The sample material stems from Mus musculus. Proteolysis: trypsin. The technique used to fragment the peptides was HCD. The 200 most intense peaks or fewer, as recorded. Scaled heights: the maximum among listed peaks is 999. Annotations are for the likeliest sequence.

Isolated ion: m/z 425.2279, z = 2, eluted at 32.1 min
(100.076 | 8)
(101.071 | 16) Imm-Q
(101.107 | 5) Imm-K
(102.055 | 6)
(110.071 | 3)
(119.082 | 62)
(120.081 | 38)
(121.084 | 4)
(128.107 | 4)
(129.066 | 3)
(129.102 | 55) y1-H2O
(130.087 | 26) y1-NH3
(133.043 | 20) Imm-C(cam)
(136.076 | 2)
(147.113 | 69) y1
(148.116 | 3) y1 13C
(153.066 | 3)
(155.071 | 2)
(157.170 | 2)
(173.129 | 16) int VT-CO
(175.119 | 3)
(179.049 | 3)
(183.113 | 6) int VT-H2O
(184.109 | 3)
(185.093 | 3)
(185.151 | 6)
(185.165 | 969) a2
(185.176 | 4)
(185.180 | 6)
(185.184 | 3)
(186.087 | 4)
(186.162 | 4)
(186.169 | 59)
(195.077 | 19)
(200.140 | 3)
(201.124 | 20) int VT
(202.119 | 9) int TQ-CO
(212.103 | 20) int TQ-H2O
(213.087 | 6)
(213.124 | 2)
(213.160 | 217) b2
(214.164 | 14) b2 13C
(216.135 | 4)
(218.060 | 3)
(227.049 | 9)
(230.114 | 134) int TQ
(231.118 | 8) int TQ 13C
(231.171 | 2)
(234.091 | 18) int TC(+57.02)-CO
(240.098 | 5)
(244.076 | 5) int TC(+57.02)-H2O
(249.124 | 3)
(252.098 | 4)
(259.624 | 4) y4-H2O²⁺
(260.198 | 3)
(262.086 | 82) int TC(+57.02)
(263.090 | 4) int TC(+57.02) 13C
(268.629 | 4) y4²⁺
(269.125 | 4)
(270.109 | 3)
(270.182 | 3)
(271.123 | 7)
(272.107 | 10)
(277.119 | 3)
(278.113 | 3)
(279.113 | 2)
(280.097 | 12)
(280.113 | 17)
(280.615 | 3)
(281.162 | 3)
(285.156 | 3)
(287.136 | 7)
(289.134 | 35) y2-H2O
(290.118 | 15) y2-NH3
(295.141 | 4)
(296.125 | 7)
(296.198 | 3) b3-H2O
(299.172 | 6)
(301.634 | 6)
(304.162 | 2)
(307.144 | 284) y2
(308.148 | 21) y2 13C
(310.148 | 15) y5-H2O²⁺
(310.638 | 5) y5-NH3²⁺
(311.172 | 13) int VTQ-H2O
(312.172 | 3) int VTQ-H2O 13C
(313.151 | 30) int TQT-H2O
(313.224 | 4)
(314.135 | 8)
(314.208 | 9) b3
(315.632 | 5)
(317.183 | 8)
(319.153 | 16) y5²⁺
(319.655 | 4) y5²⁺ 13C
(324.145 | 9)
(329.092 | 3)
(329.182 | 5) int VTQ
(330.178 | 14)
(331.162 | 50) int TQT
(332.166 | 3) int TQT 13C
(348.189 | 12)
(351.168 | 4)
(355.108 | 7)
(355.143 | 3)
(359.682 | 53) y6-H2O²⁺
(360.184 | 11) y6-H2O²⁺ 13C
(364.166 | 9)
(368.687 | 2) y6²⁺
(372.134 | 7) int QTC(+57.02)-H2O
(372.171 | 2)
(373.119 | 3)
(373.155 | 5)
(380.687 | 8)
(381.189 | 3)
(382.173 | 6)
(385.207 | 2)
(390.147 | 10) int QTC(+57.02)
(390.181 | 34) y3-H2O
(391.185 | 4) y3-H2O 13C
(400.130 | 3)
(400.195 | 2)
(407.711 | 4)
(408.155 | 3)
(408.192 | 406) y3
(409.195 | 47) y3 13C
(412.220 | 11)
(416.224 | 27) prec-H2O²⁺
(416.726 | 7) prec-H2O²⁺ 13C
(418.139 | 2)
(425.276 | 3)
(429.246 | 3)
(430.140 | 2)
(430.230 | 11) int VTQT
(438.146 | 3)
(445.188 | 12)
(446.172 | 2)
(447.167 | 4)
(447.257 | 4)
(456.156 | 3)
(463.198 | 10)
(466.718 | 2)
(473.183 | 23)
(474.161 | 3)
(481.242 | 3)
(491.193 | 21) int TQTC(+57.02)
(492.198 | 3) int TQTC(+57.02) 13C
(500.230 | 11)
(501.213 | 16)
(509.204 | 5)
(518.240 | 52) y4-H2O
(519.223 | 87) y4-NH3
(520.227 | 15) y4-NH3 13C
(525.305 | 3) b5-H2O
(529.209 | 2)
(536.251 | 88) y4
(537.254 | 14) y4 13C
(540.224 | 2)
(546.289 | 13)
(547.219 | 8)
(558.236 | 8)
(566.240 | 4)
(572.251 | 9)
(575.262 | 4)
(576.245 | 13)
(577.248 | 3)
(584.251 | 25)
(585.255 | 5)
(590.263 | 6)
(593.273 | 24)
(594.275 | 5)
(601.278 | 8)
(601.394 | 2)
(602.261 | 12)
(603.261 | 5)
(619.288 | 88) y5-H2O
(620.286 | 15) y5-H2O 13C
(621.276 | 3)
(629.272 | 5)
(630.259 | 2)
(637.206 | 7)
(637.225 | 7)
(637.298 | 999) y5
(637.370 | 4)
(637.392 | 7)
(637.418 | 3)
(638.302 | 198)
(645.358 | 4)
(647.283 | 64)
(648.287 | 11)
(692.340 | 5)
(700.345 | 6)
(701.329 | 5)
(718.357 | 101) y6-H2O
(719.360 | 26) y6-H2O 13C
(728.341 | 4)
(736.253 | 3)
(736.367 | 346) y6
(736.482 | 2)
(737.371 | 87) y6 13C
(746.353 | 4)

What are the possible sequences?
IVTQTC(+57.02)K, probability 99%